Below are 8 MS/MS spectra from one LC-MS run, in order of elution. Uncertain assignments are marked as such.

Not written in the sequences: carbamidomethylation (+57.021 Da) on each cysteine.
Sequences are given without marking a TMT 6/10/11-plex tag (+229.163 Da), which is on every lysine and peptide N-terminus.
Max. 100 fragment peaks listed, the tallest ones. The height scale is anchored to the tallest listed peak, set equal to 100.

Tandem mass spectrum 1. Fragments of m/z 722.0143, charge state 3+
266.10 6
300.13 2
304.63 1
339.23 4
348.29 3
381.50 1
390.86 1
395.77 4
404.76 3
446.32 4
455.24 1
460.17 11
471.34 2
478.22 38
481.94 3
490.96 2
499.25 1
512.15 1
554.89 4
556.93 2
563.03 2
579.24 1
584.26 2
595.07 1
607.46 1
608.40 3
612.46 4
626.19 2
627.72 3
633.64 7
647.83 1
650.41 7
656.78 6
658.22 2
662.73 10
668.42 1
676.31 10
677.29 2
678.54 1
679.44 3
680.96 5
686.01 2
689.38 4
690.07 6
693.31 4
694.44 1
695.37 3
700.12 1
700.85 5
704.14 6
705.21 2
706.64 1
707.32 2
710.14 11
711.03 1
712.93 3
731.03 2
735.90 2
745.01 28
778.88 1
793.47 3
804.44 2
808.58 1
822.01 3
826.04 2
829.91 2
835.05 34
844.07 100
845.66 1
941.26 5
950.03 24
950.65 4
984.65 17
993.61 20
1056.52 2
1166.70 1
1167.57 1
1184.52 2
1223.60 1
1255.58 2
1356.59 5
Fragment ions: y2 at 266.10; y4 at 478.22; y6 at 676.31; y9 at 1056.52; y10 at 1184.52; y11 at 1255.58; y12 at 1356.59; b3 at 608.40; b4 at 695.37; b4^2 at 348.29; b5^2 at 404.76; b8^2 at 554.89; b9^2 at 612.46; b10^2 at 680.96; b11^2 at 745.01; b12^2 at 793.47; b13^2 at 844.07; b15^2 at 950.03; b16^2 at 993.61; b16^3 at 662.73; y4-H2O at 460.17; y6-H2O at 658.22; b13-H2O^2 at 835.05; b16-H2O^2 at 984.65; y6 M+1 at 677.29
Interpretation: IQHSITAQDHQPTPDSC, almost certain
Precursor mass error: -0.3 ppm
Order not shown by the fragments: I1-H3, P14-D15

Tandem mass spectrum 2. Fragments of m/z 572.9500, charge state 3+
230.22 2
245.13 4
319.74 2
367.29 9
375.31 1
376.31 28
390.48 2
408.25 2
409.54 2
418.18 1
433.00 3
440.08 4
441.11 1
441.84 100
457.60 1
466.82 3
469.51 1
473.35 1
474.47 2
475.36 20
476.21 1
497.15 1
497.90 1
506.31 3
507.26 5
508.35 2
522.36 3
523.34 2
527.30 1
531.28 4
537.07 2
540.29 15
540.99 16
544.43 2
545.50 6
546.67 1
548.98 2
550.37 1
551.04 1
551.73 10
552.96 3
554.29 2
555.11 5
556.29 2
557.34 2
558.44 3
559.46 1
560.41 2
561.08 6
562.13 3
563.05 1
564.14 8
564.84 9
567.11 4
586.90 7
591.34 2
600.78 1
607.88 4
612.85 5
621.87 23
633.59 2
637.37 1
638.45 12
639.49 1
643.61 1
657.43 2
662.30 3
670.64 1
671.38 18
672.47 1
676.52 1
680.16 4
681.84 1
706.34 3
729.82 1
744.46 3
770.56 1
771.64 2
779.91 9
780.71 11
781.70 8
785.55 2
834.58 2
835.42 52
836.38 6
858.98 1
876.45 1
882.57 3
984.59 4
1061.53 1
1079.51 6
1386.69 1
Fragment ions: y1 at 376.31; y2 at 475.36; y3 at 638.45; y4 at 785.55; y5 at 882.57; y5^2 at 441.84; y6^2 at 506.31; b3 at 591.34; b4 at 706.34; b5 at 835.42; b6^2 at 466.82; b7 at 1079.51; b7^2 at 540.29; b8^2 at 621.87; b9^2 at 671.38; b7-H2O^2 at 531.28; b8-H2O^2 at 612.85; b9-H2O^2 at 662.30; precursor-H2O^3 at 567.11; y2 M+1 at 476.21; y3 M+1 at 639.49; b5 M+1 at 836.38
Interpretation: SNCDEPM[+15.9949]YVK, almost certain
Precursor mass error: +1.0 ppm
Order not shown by the fragments: S1-C3

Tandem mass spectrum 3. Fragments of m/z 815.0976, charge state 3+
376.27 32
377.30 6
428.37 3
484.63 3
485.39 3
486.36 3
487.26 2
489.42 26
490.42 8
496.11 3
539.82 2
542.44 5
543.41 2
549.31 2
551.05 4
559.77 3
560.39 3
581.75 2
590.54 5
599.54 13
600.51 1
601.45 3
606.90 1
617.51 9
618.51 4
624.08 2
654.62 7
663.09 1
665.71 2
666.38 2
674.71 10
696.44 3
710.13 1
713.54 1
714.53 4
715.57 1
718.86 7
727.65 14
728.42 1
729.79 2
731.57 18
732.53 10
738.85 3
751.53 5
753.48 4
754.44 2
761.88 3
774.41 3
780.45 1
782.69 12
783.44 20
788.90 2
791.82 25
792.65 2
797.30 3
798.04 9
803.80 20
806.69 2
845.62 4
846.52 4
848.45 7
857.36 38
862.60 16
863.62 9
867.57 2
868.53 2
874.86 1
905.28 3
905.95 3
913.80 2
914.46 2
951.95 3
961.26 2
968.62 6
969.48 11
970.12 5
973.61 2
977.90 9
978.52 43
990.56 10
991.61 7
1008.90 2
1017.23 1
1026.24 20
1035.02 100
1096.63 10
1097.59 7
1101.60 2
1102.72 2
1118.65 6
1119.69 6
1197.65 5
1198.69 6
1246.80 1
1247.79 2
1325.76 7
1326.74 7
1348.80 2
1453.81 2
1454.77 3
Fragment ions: y1 at 376.27; y2 at 489.42; y3 at 617.51; y4 at 731.57; y5 at 862.60; y6 at 990.56; y7 at 1118.65; y9^2 at 674.71; b2 at 428.37; b3 at 485.39; b4 at 542.44; b6 at 696.44; b7 at 753.48; b10 at 968.62; b11 at 1096.63; b12 at 1197.65; b13 at 1325.76; b14 at 1453.81; b14^2 at 727.65; b15^2 at 791.82; b16^2 at 857.36; b18^2 at 977.90; y4-NH3 at 714.53; y6-NH3 at 973.61; y7-NH3 at 1101.60; b15-H2O^2 at 782.69; b12^2 or y3-H2O at 599.54; y1 M+1 at 377.30; y2 M+1 at 490.42; b4 M+1 at 543.41; y3 M+1 at 618.51; y4-NH3 M+1 at 715.57; y4 M+1 at 732.53; b7 M+1 at 754.44; y5 M+1 at 863.62; y6 M+1 at 991.61; b11 M+1 at 1097.59; b13 M+1 at 1326.74; b14 M+1 at 1454.77
Interpretation: PTGGPGGGGTQTQQQMNQLK, almost certain
Precursor mass error: +0.8 ppm
Order not shown by the fragments: P1-T2, P5-G6, G8-T10

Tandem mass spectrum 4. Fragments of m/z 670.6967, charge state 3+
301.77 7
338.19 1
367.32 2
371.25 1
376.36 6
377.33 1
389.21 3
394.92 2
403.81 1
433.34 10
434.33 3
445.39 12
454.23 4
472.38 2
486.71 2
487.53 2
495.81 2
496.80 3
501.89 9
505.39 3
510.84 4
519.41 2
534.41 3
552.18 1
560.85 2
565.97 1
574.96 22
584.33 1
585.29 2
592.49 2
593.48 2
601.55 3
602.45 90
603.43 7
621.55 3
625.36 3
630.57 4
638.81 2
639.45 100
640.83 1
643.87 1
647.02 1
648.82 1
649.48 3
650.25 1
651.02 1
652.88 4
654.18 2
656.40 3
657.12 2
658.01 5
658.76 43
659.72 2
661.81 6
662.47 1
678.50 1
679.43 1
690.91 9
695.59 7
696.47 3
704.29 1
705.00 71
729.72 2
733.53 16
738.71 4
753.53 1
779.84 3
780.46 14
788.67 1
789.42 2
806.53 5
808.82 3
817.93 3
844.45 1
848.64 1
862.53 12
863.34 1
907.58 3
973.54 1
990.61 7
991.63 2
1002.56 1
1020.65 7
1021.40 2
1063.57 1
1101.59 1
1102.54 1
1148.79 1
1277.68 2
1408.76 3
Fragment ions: y1 at 376.36; y2 at 505.39; y3 at 602.45; y3^2 at 301.77; y4 at 733.53; y5 at 862.53; y6 at 990.61; y6^2 at 495.81; b5 at 806.53; b6 at 907.58; b6^2 at 454.23; b7 at 1020.65; b7^2 at 510.84; b8^2 at 574.96; b9^2 at 639.45; b10 at 1408.76; b10^2 at 705.00; b12^2 at 817.93; b5-NH3 at 789.42; b6-H2O^2 at 445.39; b7-H2O^2 at 501.89; y1 M+1 at 377.33; y3 M+1 at 603.43; y5 M+1 at 863.34; y6 M+1 at 991.63
Interpretation: D[-18.0106]HQTITIQEMPEK, more likely than not; alternatively DHQT[-18.0106]ITIQEMPEK, less likely

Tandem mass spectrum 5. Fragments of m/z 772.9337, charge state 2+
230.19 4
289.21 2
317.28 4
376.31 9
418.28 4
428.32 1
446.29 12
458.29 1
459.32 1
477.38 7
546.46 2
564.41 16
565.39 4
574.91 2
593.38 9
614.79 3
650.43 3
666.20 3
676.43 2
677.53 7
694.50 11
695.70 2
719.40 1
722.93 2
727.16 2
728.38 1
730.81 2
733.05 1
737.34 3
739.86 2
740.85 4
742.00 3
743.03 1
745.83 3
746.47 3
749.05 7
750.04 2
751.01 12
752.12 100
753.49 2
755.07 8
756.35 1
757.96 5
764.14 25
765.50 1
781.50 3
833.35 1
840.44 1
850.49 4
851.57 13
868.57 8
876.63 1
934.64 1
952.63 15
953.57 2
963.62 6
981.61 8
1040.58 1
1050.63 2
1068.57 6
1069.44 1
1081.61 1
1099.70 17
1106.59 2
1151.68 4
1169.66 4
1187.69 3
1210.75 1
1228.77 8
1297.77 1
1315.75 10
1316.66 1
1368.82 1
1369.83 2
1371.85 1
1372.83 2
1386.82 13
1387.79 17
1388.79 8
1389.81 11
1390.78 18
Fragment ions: y1 at 376.31; y2 at 477.38; y3 at 564.41; y4 at 677.53; y6 at 851.57; y7 at 952.63; y8 at 1099.70; y9 at 1228.77; b1 at 317.28; b2 at 446.29; b3 at 593.38; b4 at 694.50; b5 at 781.50; b6 at 868.57; b7 at 981.61; b8 at 1068.57; b9 at 1169.66; y5-H2O at 746.47; b4-H2O at 676.43; b6-H2O at 850.49; b7-H2O at 963.62; b9-H2O at 1151.68; a2 at 418.28; precursor-H2O^2 at 764.14; b8 M+1 at 1069.44
Interpretation: SEFTSSLSTK, almost certain
Precursor mass error: +1.9 ppm
Order not shown by the fragments: none

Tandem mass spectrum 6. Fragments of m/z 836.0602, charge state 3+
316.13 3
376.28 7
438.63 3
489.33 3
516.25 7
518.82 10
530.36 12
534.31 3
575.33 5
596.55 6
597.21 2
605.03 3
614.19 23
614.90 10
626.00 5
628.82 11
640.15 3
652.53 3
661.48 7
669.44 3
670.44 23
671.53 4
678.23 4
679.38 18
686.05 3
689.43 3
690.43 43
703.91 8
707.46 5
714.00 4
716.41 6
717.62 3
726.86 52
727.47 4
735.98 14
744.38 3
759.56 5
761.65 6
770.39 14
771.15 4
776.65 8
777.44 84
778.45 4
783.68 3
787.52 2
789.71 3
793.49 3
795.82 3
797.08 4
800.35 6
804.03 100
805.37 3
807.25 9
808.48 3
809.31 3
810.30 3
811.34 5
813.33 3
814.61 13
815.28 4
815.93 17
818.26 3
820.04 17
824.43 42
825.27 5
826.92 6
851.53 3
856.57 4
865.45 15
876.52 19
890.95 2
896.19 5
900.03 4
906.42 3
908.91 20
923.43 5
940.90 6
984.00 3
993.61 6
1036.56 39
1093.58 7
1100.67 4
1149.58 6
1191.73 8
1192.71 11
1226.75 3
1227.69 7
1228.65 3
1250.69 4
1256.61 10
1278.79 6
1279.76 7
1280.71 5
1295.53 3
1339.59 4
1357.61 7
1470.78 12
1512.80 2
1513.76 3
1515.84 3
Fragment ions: y1 at 376.28; y3 at 530.36; y4 at 690.43; y5 at 777.44; y6 at 876.52; y7 at 1036.56; y7^2 at 518.82; y8 at 1149.58; y9 at 1250.69; y9^2 at 626.00; y10^2 at 707.46; y12^2 at 793.49; b4 at 661.48; b5 at 824.43; b8 at 1093.58; b9 at 1256.61; b9^2 at 628.82; b10 at 1357.61; b10^2 at 679.38; b11 at 1470.78; b11^2 at 735.98; b12^2 at 815.93; b13^2 at 865.45; b14^2 at 908.91; b10-H2O^2 at 670.44; b11-H2O^2 at 726.86; y5 M+1 at 778.45; b5 M+1 at 825.27
Interpretation: ESTNYPGDYTLCVSCD[-18.0106]GK, highly likely
Precursor mass error: +1.2 ppm
Order not shown by the fragments: E1-N4, G7-D8, D16-G17

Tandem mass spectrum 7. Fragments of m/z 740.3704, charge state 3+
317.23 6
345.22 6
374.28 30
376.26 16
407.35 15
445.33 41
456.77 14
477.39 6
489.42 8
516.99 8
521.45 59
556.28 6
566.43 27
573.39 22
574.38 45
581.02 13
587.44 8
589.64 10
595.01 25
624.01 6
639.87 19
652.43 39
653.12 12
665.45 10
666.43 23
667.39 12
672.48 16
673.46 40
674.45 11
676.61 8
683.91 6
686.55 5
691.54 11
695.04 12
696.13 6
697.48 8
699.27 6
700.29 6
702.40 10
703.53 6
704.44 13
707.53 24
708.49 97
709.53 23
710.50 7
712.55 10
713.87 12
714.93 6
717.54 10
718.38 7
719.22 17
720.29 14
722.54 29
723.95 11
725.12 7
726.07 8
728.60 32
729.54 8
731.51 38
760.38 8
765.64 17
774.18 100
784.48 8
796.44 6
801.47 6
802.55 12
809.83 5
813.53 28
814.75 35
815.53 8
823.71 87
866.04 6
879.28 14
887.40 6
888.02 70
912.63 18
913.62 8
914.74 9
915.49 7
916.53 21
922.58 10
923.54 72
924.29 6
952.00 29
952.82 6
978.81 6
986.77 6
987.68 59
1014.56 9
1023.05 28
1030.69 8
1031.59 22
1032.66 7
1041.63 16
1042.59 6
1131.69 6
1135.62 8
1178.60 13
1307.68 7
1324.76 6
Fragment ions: y3 at 317.23; y4 at 374.28; y5 at 445.33; y6 at 573.39; y7 at 672.48; y8 at 801.47; y9 at 916.53; y10 at 1031.59; y11 at 1178.60; y12 at 1307.68; b4 at 666.43; b5 at 813.53; b5^2 at 407.35; b6 at 912.63; b6^2 at 456.77; b7 at 1041.63; b7^2 at 521.45; b8^2 at 595.01; b9^2 at 652.43; b11^2 at 774.18; b12^2 at 823.71; b13^2 at 888.02; b14^2 at 923.54; b15^2 at 952.00; b16^2 at 987.68; b17^2 at 1023.05; y8-NH3 at 784.48; y11-H2O^2 at 581.02; y13-H2O^2 at 695.04; b11-H2O^2 at 765.64; b14-H2O^2 at 914.74; b4 M+1 at 667.39; b6 M+1 at 913.62; y10 M+1 at 1032.66; b7 M+1 at 1042.59
Interpretation: HDIAFVEFDN[+0.9840]EVQAGAAR, about even; alternatively HDIAFVEFDNEVQ[+0.9840]AGAAR, about even

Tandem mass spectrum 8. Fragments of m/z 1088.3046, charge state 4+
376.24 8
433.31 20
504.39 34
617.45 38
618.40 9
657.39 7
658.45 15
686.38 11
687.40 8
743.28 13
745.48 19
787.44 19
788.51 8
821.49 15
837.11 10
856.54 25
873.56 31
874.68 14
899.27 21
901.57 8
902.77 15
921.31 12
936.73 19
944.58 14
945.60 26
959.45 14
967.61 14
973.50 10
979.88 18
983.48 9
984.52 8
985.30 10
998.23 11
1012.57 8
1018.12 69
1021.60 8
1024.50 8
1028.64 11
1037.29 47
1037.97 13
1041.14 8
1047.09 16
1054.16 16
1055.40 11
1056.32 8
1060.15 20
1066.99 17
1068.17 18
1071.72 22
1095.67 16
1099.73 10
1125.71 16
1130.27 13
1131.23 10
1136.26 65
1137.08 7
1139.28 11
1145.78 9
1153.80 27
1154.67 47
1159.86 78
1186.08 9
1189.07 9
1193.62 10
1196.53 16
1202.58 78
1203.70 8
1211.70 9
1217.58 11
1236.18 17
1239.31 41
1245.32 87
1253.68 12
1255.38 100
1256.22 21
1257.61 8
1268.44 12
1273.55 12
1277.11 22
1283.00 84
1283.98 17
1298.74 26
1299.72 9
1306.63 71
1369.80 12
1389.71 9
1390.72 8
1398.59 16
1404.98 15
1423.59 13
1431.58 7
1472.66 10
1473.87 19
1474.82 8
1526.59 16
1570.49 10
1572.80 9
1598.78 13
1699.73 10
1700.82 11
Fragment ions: y1 at 376.24; y2 at 433.31; y3 at 504.39; y4 at 617.45; y5 at 745.48; y6 at 873.56; y7 at 944.58; y9 at 1154.67; y10 at 1211.70; y11 at 1298.74; y20^2 at 1139.28; b5 at 787.44; b11 at 1473.87; b12 at 1572.80; b16^2 at 1037.29; b20^2 at 1255.38; b23^2 at 1404.98; b25^3 at 1018.12; b29^3 at 1136.26; b31^3 at 1202.58; b32^3 at 1245.32; b34^3 at 1306.63; y6-NH3 or b6-H2O at 856.54; y32^3 or y21^2 at 1217.58; y4 M+1 at 618.40; b5 M+1 at 788.51; y6 M+1 at 874.68; y11 M+1 at 1299.72; b11 M+1 at 1474.82
Interpretation: VLEESSIENQDVSQERPHSN[+0.9840]GELQDSGPLAQQLAGK at M+1, more likely than not; alternatively VLEESSIEN[+0.9840]QDVSQERPHSNGELQDSGPLAQQLAGK at M+1, less likely

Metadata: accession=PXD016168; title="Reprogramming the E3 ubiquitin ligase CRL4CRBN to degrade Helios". The material is from Homo sapiens. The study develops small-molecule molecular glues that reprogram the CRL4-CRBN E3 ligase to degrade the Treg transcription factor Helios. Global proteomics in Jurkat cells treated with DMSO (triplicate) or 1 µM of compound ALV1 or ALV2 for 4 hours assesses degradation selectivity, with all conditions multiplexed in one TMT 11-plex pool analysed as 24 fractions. Sample details: run type: fraction series; strain: Jurkat; material: cells; health: T-cell acute lymphoblastic leukemia cell line; time: 4 hours; tmt channels: vehicle (DMSO) x3, ALV1 1 µM, ALV2 1 µM; fraction: 15. The proteins underwent trypsin digestion. Peptides were fragmented with CID and the spectra were recorded on Orbitrap Fusion Lumos. Expect fragment mass errors of up to 0.5 m/z.